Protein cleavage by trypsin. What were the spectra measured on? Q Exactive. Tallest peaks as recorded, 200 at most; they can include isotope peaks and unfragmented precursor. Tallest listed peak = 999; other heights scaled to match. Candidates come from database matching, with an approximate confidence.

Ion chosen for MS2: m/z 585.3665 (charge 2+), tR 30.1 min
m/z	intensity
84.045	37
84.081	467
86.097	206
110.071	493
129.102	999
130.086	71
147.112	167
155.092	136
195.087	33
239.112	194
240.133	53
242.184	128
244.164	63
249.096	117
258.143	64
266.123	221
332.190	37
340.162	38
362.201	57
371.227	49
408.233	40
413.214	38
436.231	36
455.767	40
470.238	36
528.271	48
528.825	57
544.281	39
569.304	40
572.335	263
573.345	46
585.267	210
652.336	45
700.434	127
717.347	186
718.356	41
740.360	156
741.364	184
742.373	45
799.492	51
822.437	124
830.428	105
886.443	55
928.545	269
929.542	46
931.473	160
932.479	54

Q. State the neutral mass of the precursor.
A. Result 1168.718 Da; calc: (m/z − 1.00728) × 2.

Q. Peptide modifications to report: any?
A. No, none to report.

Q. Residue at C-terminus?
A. K (lysine).

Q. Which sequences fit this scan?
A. IKEVKPISQK - very high

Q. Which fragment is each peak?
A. 84.045 is immonium E-H2O, 84.081 is immonium K-NH3, 86.097 is immonium L/I, 129.102 is y1-H2O, 130.086 is y1-NH3, 147.112 is y1, 242.184 is b2, 258.143 is y2-NH3, 362.201 is y3, 371.227 is b3, 455.767 is y8-H2O^2, 528.825 is y9^2, 572.335 is y5, 700.434 is y6, 799.492 is y7, 928.545 is y8, 929.542 is y8+i

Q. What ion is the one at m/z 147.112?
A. The m/z 147.112 peak is y1, meaning the last residue (K), charge 1+.

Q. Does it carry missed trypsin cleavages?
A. The sequence shows 1: after K2.

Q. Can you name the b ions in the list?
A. b2 and b3.

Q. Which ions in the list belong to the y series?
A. y1, y3, y5, y6, y7, y8 and y9.